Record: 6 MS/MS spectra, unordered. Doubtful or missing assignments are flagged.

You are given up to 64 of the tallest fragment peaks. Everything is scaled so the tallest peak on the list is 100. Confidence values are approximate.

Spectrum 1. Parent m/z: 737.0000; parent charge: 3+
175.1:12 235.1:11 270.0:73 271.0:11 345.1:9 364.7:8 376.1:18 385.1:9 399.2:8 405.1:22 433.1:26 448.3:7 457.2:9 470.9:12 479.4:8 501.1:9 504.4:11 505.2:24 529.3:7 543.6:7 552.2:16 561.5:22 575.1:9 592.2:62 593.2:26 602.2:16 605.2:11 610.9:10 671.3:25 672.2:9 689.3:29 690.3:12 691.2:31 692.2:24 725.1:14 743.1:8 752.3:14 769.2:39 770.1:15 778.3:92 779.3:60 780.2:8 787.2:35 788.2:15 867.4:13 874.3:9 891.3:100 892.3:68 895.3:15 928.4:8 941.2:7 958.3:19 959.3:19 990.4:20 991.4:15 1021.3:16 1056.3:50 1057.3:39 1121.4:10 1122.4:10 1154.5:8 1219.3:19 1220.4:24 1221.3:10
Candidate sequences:
1) [TMT6plex]-DSS[Phospho]TSPGDYVLSVSENSR (45%)
2) [TMT6plex]-DS[Phospho]STSPGDYVLSVSENSR (35%)
3) [TMT6plex]-DSSTS[Phospho]PGDYVLSVSENSR (10%)
The fragments leave the site open.
What each peak is, assuming the first:
891.3,y8
778.3,y7
892.3,y8 isotope
592.2,y5
779.3,y7 isotope
1056.3,b8
1057.3,b8 isotope
769.2,b5-H2O
787.2,b5
691.2,y6
689.3,b5-H3PO4
593.2,y5 isotope
505.2,y4
561.5,b9-H3PO4++
990.4,y9
958.3,b8-H3PO4
1219.3,b9
376.1,y3
602.2,b4-H3PO4
770.1,b5-H2O isotope
991.4,y9 isotope
788.2,b5 isotope
175.1,y1
690.3,b5-H3PO4 isotope
610.9,b10-H3PO4++
1121.4,b9-H3PO4
501.1,b3-H3PO4
345.1,b1
874.3,y8-NH3
941.2,b7

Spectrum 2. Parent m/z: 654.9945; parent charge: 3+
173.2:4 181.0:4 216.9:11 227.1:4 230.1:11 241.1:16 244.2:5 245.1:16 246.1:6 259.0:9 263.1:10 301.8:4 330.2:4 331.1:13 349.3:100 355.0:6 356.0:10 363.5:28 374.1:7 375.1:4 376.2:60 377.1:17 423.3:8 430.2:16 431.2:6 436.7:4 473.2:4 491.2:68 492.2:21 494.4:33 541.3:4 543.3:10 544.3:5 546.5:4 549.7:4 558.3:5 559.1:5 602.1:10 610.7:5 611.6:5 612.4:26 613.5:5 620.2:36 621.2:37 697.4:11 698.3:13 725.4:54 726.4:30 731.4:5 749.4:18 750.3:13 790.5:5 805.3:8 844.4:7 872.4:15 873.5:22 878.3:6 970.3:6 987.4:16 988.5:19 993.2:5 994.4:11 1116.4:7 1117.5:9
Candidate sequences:
1) [TMT6plex]-TVLS[Phospho]LFDEEEDK[TMT6plex] (99%)
Error: -1.2 ppm; Cleavages seen: 9 of 11
What each peak is:
491.2,y2
376.2,y1
725.4,b5-H3PO4
620.2,y3
494.4,b7-H3PO4++
726.4,b5-H3PO4 isotope
612.4,b4-H3PO4
492.2,y2 isotope
749.4,y4
377.1,y1 isotope
987.4,b7-H3PO4
430.2,b2
872.4,b6-H3PO4
331.1,b1
543.3,b3
805.3,b5-H2O
1116.4,b8-H3PO4
970.3,b6
431.2,b2 isotope
878.3,y5
613.5,b4-H3PO4 isotope
436.7,b6-H3PO4++
473.2,y2-H2O

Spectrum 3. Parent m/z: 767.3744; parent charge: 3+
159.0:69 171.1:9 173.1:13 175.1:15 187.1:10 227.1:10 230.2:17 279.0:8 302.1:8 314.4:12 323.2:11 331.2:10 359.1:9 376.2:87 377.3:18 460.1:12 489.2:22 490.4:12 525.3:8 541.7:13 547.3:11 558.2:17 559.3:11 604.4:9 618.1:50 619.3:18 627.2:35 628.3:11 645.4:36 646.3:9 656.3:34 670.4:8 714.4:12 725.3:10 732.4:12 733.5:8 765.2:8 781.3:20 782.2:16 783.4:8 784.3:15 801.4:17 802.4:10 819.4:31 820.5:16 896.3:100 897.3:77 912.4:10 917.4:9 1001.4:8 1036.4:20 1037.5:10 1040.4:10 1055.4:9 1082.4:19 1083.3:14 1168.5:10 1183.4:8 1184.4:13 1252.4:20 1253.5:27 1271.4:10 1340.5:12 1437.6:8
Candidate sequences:
1) [TMT6plex]-TESAYDWTSLSSSS[Phospho]IK[TMT6plex] (95%)
Error: -0.6 ppm; Cleavages seen: 12 of 15
What each peak is:
896.3,b6
376.2,y1
159.0,imm. W
618.1,b4
645.4,y4-H3PO4
627.2,b9-H2O++
656.3,y3
819.4,y6-H3PO4
489.2,y2
781.3,b5
1082.4,b7
377.3,y1 isotope
619.3,b4 isotope
558.2,y3-H3PO4
820.5,y6-H3PO4 isotope
1083.3,b7 isotope
541.7,b7++
732.4,y5-H3PO4
460.1,b2
323.2,y4-H3PO4++
547.3,b3
725.3,y4-H2O
331.2,b1
917.4,y6
646.3,y4-H3PO4 isotope
1183.4,b8

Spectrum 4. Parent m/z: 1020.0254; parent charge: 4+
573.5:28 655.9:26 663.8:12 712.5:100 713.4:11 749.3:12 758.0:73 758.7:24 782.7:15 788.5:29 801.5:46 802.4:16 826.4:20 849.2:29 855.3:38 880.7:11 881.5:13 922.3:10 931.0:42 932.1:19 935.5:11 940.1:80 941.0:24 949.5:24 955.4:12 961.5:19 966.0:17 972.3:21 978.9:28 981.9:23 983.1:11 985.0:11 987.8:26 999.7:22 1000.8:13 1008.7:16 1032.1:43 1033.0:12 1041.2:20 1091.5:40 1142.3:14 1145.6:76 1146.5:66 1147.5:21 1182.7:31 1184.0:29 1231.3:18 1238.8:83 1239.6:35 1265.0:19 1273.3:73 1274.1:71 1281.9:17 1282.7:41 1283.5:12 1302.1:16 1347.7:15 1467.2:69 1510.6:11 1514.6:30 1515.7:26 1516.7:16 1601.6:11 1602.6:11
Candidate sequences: none found

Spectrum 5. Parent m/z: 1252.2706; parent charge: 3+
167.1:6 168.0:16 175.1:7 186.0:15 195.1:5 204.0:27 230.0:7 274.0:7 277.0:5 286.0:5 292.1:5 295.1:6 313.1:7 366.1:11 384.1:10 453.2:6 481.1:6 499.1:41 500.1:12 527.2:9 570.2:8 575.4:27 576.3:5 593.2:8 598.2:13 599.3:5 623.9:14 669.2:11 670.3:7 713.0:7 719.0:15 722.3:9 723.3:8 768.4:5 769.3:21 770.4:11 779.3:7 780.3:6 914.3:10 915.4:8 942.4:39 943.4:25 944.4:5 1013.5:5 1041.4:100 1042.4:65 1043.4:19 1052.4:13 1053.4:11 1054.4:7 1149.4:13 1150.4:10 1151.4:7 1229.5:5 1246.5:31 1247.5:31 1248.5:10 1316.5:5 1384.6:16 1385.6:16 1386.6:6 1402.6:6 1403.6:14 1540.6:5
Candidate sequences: no confident match

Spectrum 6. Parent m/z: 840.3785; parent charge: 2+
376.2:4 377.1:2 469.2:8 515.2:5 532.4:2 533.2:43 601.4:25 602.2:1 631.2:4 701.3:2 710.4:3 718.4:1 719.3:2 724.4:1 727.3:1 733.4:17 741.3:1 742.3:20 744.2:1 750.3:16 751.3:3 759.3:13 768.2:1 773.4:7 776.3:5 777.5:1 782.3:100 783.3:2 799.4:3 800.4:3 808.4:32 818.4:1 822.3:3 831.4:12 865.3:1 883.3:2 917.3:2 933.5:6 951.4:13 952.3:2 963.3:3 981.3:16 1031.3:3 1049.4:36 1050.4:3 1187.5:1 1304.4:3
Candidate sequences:
1) [TMT6plex]-M[Oxidation]SS[Phospho]PPSS[Phospho]PQK[TMT6plex] (80%)
2) [TMT6plex]-M[Oxidation]S[Phospho]SPPSS[Phospho]PQK[TMT6plex] (15%)
The fragments leave the site open.
What each peak is, assuming the first:
533.2,b3-H3PO4
1049.4,y7
601.4,y3
981.3,b7-H3PO4
750.3,y4-H2O
951.4,y7-H3PO4
831.4,prec-H2O++
376.2,y1
631.2,b3
710.4,b4-H2O
1031.3,y7-H2O
1050.4,y7 isotope
1304.4,b9
727.3,b5-H3PO4
602.2,y3 isotope

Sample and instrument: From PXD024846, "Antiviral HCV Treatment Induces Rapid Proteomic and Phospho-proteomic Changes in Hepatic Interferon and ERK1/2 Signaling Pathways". The specimen is from Homo sapiens. Lysates reduced, alkylated, methanol/chloroform precipitated, LysC/trypsin digested, TMT10plex labelled, pooled; Fe-NTA phosphopeptide enrichment; nanoLC C18 Orbitrap, SPS-MS3 (HCD) and a second HCD-MS2 ion-trap analysis. Instrument for these spectra: Orbitrap Fusion. Fragments were measured at unit resolution, so match them within 0.5 m/z.